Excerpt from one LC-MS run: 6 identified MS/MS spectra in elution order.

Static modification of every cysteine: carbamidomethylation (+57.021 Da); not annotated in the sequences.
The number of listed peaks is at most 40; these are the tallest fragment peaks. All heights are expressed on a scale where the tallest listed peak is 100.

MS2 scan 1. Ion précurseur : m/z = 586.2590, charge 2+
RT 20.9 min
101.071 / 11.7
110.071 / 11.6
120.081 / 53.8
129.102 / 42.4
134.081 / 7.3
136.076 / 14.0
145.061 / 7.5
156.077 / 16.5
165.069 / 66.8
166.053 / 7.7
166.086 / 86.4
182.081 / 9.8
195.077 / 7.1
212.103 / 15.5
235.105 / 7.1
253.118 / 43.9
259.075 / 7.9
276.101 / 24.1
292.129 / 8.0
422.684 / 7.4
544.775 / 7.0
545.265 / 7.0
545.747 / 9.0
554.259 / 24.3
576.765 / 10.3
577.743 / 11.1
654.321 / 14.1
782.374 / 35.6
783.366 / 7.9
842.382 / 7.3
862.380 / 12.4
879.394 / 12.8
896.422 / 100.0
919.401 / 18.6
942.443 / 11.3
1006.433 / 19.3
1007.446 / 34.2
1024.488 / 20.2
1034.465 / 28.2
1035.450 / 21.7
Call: M(+15.99)QNQRSTGSF, confident, 99%
Calculated monoisotopic mass: 1170.5088 Da | Share of listed intensity explained: 68% | Neutral mass: 1170.503 Da
Peak assignments: imm Q = 101.07; imm F = 120.08; int GS = 145.06; y1 = 166.09; b2-CH4SO = 212.10; y2-H2O = 235.11; y2 = 253.12; b2-NH3 = 259.08; b2 = 276.10; y3-H2O = 292.13; b7-H2O 2+ = 422.68; p-CH4SO 2+ = 554.26; p-NH3 2+ = 577.74; y6 = 654.32; y7 = 782.37; b7 = 862.38; y8-NH3 = 879.39; y8 = 896.42; b8 = 919.40; b9-CH4SO = 942.44; b9 = 1006.43; y9-NH3 = 1007.45; y9 = 1024.49

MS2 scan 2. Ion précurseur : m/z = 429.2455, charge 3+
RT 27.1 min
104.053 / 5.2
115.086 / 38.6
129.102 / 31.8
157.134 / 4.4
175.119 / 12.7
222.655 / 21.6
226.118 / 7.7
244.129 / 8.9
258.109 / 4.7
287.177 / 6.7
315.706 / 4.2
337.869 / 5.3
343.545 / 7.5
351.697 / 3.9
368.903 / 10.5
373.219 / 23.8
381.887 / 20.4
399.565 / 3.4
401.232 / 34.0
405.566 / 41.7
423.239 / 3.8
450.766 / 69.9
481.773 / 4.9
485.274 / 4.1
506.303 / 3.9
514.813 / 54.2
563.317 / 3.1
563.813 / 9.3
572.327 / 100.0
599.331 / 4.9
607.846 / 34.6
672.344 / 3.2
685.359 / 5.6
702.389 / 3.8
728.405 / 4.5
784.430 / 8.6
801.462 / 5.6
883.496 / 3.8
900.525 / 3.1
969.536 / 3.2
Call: AADKVVEEIRR, confident, 99%
Calculated monoisotopic mass: 1284.7150 Da | Share of listed intensity explained: 82% | Neutral mass: 1284.715 Da
Peak assignments: a2 = 115.09; y1 = 175.12; y3 2+ = 222.66; int DK = 244.13; b3 = 258.11; y4 2+ = 287.18; y8 3+ = 343.55; y5 2+ = 351.70; y9 3+ = 381.89; y6 2+ = 401.23; y10 3+ = 405.57; p-H2O 3+ = 423.24; y7 2+ = 450.77; b5 = 485.27; y8-NH3 2+ = 506.30; y8 2+ = 514.81; y9-H2O 2+ = 563.32; y9-NH3 2+ = 563.81; y9 2+ = 572.33; y10-NH3 2+ = 599.33; y10 2+ = 607.85; y5-NH3 = 685.36; y5 = 702.39; y6-NH3 = 784.43; y6 = 801.46; y7-NH3 = 883.50; y7 = 900.53

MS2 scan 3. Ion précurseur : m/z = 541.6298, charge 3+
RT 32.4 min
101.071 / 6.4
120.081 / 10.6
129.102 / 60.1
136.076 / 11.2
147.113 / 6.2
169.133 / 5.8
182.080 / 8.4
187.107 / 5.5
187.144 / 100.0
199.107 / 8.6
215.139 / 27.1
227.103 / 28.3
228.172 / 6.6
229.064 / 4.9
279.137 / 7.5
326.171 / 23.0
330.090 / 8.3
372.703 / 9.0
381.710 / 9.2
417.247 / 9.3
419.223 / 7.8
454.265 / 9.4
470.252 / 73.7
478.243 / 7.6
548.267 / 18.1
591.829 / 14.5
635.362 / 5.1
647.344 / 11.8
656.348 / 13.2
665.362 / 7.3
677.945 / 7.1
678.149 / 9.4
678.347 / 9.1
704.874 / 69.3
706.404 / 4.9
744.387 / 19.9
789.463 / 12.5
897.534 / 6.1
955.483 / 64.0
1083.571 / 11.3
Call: TLPEVKPNPVEGGASK, confident, 99%
Calculated monoisotopic mass: 1621.8675 Da | Share of listed intensity explained: 78% | Neutral mass: 1621.868 Da
Peak assignments: y1-H2O = 129.10; y1 = 147.11; a2 = 187.14; int PE-CO = 199.11; b2 = 215.14; int PE = 227.10; int VK = 228.17; int PEV = 326.17; y5 = 419.22; int PEVK = 454.27; y14 3+ = 470.25; y10 2+ = 478.24; y6 = 548.27; y12 2+ = 591.83; y13 2+ = 656.35; int PEVKPN = 665.36; y14 2+ = 704.87; y8 = 744.39; y10 = 955.48; y11 = 1083.57

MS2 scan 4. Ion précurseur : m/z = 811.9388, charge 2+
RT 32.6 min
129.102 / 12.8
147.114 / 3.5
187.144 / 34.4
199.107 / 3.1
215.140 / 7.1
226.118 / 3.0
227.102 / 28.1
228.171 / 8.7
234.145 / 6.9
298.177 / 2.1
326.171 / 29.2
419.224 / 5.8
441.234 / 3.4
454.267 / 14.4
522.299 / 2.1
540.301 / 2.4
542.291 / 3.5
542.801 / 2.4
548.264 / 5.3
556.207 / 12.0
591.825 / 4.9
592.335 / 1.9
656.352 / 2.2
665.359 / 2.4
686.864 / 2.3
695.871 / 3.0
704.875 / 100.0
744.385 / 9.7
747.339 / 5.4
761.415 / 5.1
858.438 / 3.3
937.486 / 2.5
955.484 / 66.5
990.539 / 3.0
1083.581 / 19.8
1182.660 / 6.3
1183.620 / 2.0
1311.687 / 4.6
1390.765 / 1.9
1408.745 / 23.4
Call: TLPEVKPNPVEGGASK, confident, 99%
Calculated monoisotopic mass: 1621.8675 Da | Share of listed intensity explained: 93% | Neutral mass: 1621.863 Da
Peak assignments: y1-H2O = 129.10; y1 = 147.11; a2 = 187.14; int PE-CO = 199.11; b2 = 215.14; int PE = 227.10; int VK = 228.17; y2 = 234.15; int PEV = 326.17; y5 = 419.22; b4 = 441.23; int PEVK = 454.27; b5-H2O = 522.30; b5 = 540.30; y11 2+ = 542.29; y6 = 548.26; y12 2+ = 591.83; y13 2+ = 656.35; int PEVKPN = 665.36; b14-NH3 2+ = 686.86; y14-H2O 2+ = 695.87; y14 2+ = 704.88; y8 = 744.39; y15 2+ = 761.42; y9 = 858.44; y10-H2O = 937.49; y10 = 955.48; y11 = 1083.58; y12 = 1182.66; y13 = 1311.69; y14 = 1408.75

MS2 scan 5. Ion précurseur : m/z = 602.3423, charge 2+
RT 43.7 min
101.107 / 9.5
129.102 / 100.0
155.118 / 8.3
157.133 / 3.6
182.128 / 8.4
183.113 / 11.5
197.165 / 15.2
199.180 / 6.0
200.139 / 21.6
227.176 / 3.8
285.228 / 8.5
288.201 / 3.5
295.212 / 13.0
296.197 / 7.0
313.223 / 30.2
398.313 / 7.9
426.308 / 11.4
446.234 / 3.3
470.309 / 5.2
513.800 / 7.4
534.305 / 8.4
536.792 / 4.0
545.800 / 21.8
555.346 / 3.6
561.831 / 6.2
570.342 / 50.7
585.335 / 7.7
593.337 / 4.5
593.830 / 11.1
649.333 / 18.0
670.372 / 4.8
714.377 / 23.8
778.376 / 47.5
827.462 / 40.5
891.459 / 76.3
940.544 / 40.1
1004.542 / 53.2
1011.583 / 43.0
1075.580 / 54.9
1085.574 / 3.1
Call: KAILEDM(+15.99)VRL, confident, 99%
Calculated monoisotopic mass: 1202.6693 Da | Share of listed intensity explained: 80% | Neutral mass: 1202.670 Da
Peak assignments: a1 = 101.11; b2-H2O = 182.13; b2-NH3 = 183.11; int IL-CO = 199.18; b2 = 200.14; int IL = 227.18; a3 = 285.23; y2 = 288.20; b3-H2O = 295.21; b3-NH3 = 296.20; b3 = 313.22; a4 = 398.31; b4 = 426.31; y7 2+ = 446.23; y4-CH4SO = 470.31; y4 = 534.31; b9 2+ = 536.79; b5 = 555.35; p-CH4SO 2+ = 570.34; y5-CH4SO = 585.34; p-H2O 2+ = 593.34; p-NH3 2+ = 593.83; y5 = 649.33; b6 = 670.37; y6-CH4SO = 714.38; y6 = 778.38; y7-CH4SO = 827.46; y7 = 891.46; y8-CH4SO = 940.54; y8 = 1004.54; y9-CH4SO = 1011.58; y9 = 1075.58

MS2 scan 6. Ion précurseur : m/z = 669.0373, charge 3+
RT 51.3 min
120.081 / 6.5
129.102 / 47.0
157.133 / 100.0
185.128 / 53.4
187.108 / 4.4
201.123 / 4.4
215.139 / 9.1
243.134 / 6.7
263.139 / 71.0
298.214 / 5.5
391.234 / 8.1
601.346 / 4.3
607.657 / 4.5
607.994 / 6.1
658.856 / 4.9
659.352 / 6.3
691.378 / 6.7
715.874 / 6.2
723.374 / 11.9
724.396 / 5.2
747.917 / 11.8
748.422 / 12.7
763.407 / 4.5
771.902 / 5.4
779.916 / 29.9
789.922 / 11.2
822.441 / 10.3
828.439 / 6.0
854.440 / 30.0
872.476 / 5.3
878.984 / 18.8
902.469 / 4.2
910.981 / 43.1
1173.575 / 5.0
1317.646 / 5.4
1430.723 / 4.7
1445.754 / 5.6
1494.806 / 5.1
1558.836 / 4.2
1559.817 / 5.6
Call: AILEDM(+15.99)VRLGKDSGLKPF, probable, 90%
Calculated monoisotopic mass: 2004.0714 Da | Share of listed intensity explained: 65% | Neutral mass: 2004.090 Da
Peak assignments: imm F = 120.08; a2 = 157.13; b2 = 185.13; int LE-CO = 215.14; int LE = 243.13; y2 = 263.14; b3 = 298.21; y3 = 391.23; y16 3+ = 607.66; y16 3+ isotope = 607.99; y7 = 763.41; y14 2+ = 789.92; y15-CH4SO 2+ = 822.44; y15 2+ = 854.44; y16-CH4SO 2+ = 878.98; y16-NH3 2+ = 902.47; y16 2+ = 910.98

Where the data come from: In terms of species, the sample is from Homo sapiens. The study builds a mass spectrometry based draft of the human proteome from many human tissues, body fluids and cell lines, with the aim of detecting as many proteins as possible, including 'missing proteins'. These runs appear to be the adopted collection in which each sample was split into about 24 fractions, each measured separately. Fragmentation = HCD.